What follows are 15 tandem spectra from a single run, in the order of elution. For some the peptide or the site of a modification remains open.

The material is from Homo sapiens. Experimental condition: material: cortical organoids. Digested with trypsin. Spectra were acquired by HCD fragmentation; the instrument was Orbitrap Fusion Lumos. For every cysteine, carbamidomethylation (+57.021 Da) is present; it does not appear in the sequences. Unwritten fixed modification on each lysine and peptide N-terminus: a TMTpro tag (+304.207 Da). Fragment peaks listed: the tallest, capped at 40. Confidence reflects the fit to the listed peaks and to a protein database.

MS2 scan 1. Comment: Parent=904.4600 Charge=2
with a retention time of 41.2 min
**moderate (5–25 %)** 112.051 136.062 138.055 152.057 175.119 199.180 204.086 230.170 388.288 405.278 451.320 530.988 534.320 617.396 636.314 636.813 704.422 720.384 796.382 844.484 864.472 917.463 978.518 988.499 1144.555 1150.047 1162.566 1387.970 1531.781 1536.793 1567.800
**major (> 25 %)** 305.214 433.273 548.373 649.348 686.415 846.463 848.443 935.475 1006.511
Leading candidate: QTDAQSASS(+79.97)PK - 95%
Mods: phosphorylation on S9
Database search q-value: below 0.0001
Annotated peaks: whole tag 305.214 | a1 405.278 | b1 433.273 | y1 451.320 | b2 534.320 | y2 548.373 | y3-H3PO4 617.396 | b3 649.348 | y4-H3PO4 704.422 | b4 720.384 | b5 848.443 | b6-H2O 917.463 | b6 935.475 | a7 978.518 | b7-H2O 988.499 | b7 1006.511 | b9-H3PO4 1162.566

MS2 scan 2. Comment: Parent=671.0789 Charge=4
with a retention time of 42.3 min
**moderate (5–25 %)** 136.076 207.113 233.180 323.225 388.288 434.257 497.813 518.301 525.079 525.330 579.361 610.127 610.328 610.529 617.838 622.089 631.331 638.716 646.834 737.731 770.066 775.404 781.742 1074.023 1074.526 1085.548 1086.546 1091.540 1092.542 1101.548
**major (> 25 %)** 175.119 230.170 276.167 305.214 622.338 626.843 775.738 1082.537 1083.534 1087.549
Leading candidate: EKQS(+79.97)S(+79.97)EEEEKETR - 65%; alternatively EKQSS(+79.97)EEEEKET(+79.97)R - 15%; alternatively EKQS(+79.97)SEEEEKET(+79.97)R - 10%
Annotated peaks, assuming the first: y1 175.119 | y2 276.167 | whole tag 305.214 | b1 434.257 | b3(2+) 497.813

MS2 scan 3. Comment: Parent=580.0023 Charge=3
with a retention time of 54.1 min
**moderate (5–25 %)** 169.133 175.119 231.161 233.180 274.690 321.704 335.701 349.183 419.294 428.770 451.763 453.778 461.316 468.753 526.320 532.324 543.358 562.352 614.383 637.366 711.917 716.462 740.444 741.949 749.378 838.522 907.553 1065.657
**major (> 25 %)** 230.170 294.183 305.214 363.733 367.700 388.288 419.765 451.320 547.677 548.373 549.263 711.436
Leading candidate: RVPS(+79.97)PTPAPK - 95%
Mods: phosphorylation on S4
Annotated peaks: b1(2+) 231.161 | y2(2+) 274.690 | whole tag 305.214 | b4-H3PO4(2+) 363.733 | y1 451.320 | b1 461.316 | b2-NH3 543.358 | y2 548.373 | y4 716.462

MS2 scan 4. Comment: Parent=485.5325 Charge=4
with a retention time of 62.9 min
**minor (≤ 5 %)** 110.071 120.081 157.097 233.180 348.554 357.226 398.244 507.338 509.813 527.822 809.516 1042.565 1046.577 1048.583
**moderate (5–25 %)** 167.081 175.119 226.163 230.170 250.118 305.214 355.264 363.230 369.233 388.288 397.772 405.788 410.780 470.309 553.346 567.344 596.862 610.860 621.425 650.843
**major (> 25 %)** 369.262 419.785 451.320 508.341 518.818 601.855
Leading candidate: KTES(+79.97)PSLGK - 85%; alternatively KT(+79.97)ESPSLGK - 10%
Mods: phosphorylation on S4
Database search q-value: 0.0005
Annotated peaks, assuming the first: y1(2+) 226.163 | whole tag 305.214 | b1(2+) 369.262 | b2-H2O(2+) 410.780 | b2(2+) 419.785 | y1 451.320 | y2 508.341 | b4-H3PO4(2+) 518.818 | b5-H3PO4(2+) 567.344 | b6-H3PO4(2+) 610.860 | y3 621.425 | b6-H2O(2+) 650.843

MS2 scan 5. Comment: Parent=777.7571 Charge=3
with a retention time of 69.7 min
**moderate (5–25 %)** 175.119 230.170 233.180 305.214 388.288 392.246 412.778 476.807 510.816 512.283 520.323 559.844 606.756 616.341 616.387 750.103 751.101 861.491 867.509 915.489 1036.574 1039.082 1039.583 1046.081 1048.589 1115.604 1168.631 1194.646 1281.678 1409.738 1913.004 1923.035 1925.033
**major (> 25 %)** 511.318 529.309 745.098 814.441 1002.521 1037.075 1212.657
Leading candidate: SKQS(+79.97)PISTPTSPGSLR - 99%
Mods: phosphorylation on S4
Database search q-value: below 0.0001
Annotated peaks: y1 175.119 | whole tag 305.214 | b1 392.246 | b2(2+) 412.778 | b3(2+) 476.807 | b4-H3PO4(2+) 511.318 | y5-NH3 512.283 | y5 529.309 | b5-H3PO4(2+) 559.844 | y6 616.341 | b6-H3PO4(2+) 616.387 | precursor-H3PO4(3+) 745.098 | y8 814.441 | y9 915.489 | y10 1002.521 | y11 1115.604 | y12-H2O 1194.646 | y12 1212.657 | y13-H3PO4 1281.678 | y14-H3PO4 1409.738

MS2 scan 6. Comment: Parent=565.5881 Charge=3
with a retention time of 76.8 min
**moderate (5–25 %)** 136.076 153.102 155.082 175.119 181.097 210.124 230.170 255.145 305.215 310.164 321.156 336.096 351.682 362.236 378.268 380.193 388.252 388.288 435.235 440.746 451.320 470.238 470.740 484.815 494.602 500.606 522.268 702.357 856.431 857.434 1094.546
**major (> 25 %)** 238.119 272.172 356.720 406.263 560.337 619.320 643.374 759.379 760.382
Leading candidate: TPGT(+79.97)PGT(+79.97)PSYPR - 99%
Mods: phosphorylation on T4 and phosphorylation on T7
Annotated peaks: immonium Y 136.076 | int(PG) 155.082 | y1 175.119 | y2-NH3 255.145 | y2 272.172 | whole tag 305.215 | y5(2+) 310.164 | int(PGT(+79.97)) 336.096 | y6-H3PO4(2+) 351.682 | a1 378.268 | y7-H3PO4(2+) 380.193 | b1 406.263 | y3 435.235 | y4 522.268 | b3 560.337 | y5 619.320 | b4-H3PO4 643.374 | y6-H3PO4 702.357 | y7-H3PO4 759.379 | y8-H3PO4 856.431

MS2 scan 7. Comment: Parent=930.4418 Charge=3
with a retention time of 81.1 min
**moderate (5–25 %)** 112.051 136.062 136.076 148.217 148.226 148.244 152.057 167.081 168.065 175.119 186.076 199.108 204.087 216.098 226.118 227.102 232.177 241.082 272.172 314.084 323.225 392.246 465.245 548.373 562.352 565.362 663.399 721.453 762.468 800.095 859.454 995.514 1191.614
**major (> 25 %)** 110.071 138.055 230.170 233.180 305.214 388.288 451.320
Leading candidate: SKEFVS(+79.97)SDESS(+79.97)SGENK - 5%; alternatively SKEFVS(+79.97)SDESSS(+79.97)GENK - 5%; alternatively SKEFVS(+79.97)SDES(+79.97)SSGENK - 5%; alternatively SKEFVSS(+79.97)DESS(+79.97)SGENK - 5%
Annotated peaks, assuming the first: whole tag 305.214 | b1 392.246 | y1 451.320 | y2 565.362

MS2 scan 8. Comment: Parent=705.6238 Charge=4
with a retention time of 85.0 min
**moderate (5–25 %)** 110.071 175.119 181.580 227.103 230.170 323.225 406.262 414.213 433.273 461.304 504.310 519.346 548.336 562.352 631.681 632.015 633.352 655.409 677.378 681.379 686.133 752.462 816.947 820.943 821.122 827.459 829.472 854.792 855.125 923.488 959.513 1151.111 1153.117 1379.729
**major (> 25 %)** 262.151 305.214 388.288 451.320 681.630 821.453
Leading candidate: TLPSGS(+79.97)PRPGQLERPTSLALDSR - 55%; alternatively TLPS(+79.97)GSPRPGQLERPTSLALDSR - 30%
Annotated peaks, assuming the first: y1 175.119 | y2 262.151 | whole tag 305.214 | b1 406.262 | b2 519.346 | y17(3+) 631.681 | b6-H3PO4 829.472 | y9 959.513

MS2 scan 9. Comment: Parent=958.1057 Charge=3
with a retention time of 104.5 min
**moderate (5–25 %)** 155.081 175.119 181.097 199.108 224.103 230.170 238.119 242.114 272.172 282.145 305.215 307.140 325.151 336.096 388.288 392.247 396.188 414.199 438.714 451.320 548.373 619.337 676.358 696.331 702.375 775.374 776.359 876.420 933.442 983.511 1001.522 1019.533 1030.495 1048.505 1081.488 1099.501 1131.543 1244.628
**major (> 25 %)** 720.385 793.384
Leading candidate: SGTST(+79.97)PTTPGSTAITPGT(+79.97)PPSYSSR - 40%; alternatively SGTS(+79.97)TPTTPGSTAITPGT(+79.97)PPSYSSR - 25%; alternatively SGT(+79.97)STPTTPGSTAITPGT(+79.97)PPSYSSR - 10%; alternatively SGTSTPTT(+79.97)PGSTAITPGT(+79.97)PPSYSSR - 5%
Annotated peaks, assuming the first: int(PG) 155.081 | y1 175.119 | int(PT-H2O) 181.097 | int(PT) 199.108 | int(PGS-H2O) 224.103 | int(PGS) 242.114 | int(PPS) 282.145 | whole tag 305.215 | int(PGT(+79.97)) 336.096 | b1 392.247 | int(PGSTA) 414.199 | y8-H3PO4(2+) 438.714 | b4-H2O 619.337 | y6 696.331 | b5-H3PO4 720.385 | y7-H2O 775.374 | y7-NH3 776.359 | y7 793.384 | y8-H3PO4 876.420 | y9-H3PO4 933.442 | b8-H3PO4 1019.533 | y10-H3PO4 1030.495 | b8-H2O 1099.501 | y11-H3PO4 1131.543 | y12-H3PO4 1244.628

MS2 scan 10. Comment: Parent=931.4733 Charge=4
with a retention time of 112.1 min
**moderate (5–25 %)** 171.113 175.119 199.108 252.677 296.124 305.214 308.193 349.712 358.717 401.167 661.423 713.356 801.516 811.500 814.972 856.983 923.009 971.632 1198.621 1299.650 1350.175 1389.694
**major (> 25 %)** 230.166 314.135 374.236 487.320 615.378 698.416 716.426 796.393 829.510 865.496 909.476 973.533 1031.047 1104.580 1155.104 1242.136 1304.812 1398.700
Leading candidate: S(+79.97)LQTLPTDSSTFDTDTFCPPRPKPVAR - 99%
Mods: phosphorylation on S1
Annotated peaks: int(VA) 171.113 | y1 175.119 | int(PT) 199.108 | int(PTD-H2O) 296.124 | whole tag 305.214 | int(PTD) 314.135 | int(PTDS) 401.167 | b2-H3PO4 487.320 | b3-H3PO4 615.378 | y9(2+) 661.423 | b3 713.356 | b4-H3PO4 716.426 | b4-H2O 796.393 | y11(2+) 814.972 | b5-H3PO4 829.510 | y12-NH3(2+) 856.983 | y12(2+) 865.496 | b5-H2O 909.476 | y13(2+) 923.009 | y6 971.632 | y14(2+) 973.533 | y15(2+) 1031.047 | y16(2+) 1104.580 | y17(2+) 1155.104 | y18(2+) 1198.621 | y19(2+) 1242.136 | y20(2+) 1299.650 | y9-NH3 1304.812 | y21(2+) 1350.175 | y22-H2O(2+) 1389.694 | y22(2+) 1398.700

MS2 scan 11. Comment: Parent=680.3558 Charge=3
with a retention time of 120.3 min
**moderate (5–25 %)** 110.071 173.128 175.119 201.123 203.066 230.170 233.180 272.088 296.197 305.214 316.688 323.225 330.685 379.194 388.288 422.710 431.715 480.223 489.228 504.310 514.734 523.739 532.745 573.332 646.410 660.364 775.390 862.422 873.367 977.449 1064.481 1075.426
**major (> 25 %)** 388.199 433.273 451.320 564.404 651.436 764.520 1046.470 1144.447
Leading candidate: QAS(+79.97)SDSDSILSLK - 85%; alternatively QASS(+79.97)DSDSILSLK - 15%
Mods: phosphorylation on S3
Annotated peaks, assuming the first: int(SI-CO) 173.128 | int(SI) 201.123 | int(SD) 203.066 | whole tag 305.214 | b1 433.273 | y1 451.320 | b2 504.310 | y2 564.404 | b3-H3PO4 573.332 | y3 651.436 | b4-H3PO4 660.364 | y4 764.520 | b5-H3PO4 775.390 | b6-H3PO4 862.422 | b5 873.367 | b7-H3PO4 977.449 | b8-H3PO4 1064.481 | b7 1075.426 | b8-H2O 1144.447

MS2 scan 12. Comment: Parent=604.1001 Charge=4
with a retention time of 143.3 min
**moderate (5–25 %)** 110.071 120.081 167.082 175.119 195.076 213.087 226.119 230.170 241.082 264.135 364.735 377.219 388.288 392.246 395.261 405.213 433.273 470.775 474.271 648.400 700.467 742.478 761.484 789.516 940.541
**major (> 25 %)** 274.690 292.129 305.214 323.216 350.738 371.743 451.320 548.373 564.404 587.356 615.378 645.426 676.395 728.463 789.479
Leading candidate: SVGQLPS(+79.97)PPLLPTPPPK - 80%; alternatively SVGQLPSPPLLPT(+79.97)PPPK - 10%
Annotated peaks, assuming the first: y2(2+) 274.690 | whole tag 305.214 | y3(2+) 323.216 | y4(2+) 371.743 | b1 392.246 | y1 451.320 | y2 548.373 | y3 645.426 | a4 648.400 | b4 676.395 | y4 742.478 | a5 761.484 | b5 789.479

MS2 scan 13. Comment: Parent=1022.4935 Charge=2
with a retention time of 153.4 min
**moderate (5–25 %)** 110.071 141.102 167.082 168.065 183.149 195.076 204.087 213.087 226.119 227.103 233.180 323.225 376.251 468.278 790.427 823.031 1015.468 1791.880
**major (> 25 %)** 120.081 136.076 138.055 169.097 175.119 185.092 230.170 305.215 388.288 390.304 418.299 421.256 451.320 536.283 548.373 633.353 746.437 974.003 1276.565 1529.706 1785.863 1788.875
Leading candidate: LY(+79.97)GPSSVSFADDFVR - 30%; alternatively LYGPS(+79.97)SVSFADDFVR - 25%; alternatively LYGPSS(+79.97)VSFADDFVR - 20%; alternatively LYGPSSVS(+79.97)FADDFVR - 10%
Annotated peaks, assuming the first: immonium F 120.081 | immonium Y 136.076 | y1 175.119 | whole tag 305.215 | a1 390.304 | b1 418.299 | y3 421.256 | y4 536.283

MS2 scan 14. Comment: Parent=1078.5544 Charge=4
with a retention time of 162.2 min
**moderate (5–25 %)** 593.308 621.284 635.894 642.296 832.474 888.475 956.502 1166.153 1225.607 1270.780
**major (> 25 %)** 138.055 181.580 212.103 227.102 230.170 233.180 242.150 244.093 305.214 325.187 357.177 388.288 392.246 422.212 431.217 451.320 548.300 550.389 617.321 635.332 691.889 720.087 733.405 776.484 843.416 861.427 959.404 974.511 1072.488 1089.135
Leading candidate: SSSS(+79.97)PELQTLQDILGDPGDKADVGRLS(+79.97)PEVK - 50%; alternatively SSS(+79.97)SPELQTLQDILGDPGDKADVGRLS(+79.97)PEVK - 30%; alternatively SS(+79.97)SSPELQTLQDILGDPGDKADVGRLS(+79.97)PEVK - 10%
Annotated peaks, assuming the first: int(PE) 227.102 | int(LQ) 242.150 | int(QD) 244.093 | whole tag 305.214 | int(LQD) 357.177 | b1 392.246 | y1 451.320 | b3-H2O 548.300 | y2 550.389 | b4-H3PO4 635.332 | y9-H3PO4(2+) 635.894 | y4 776.484 | b6-H3PO4 861.427 | int(PGDKAD) 888.475 | b6 959.404 | b7-H3PO4 974.511 | b7 1072.488 | y9-H3PO4 1270.780

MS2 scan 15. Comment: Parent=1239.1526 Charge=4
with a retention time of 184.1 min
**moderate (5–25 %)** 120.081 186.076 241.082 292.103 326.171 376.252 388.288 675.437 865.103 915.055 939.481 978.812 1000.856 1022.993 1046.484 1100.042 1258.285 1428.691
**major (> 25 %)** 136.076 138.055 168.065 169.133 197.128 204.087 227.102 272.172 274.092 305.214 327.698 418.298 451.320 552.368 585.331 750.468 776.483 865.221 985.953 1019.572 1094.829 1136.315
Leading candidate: LGSLTPEIVSTPSS(+79.97)PEEEDKSILNAVVLIDDS(+79.97)VPTTK - 15%; alternatively LGSLTPEIVST(+79.97)PSSPEEEDKSILNAVVLIDDS(+79.97)VPTTK - 10%; alternatively LGSLTPEIVST(+79.97)PSS(+79.97)PEEEDKSILNAVVLIDDSVPTTK - 5%
Annotated peaks, assuming the first: whole tag 305.214 | b1 418.298 | y1 451.320 | y2 552.368 | b4 675.437 | y4 750.468 | b5 776.483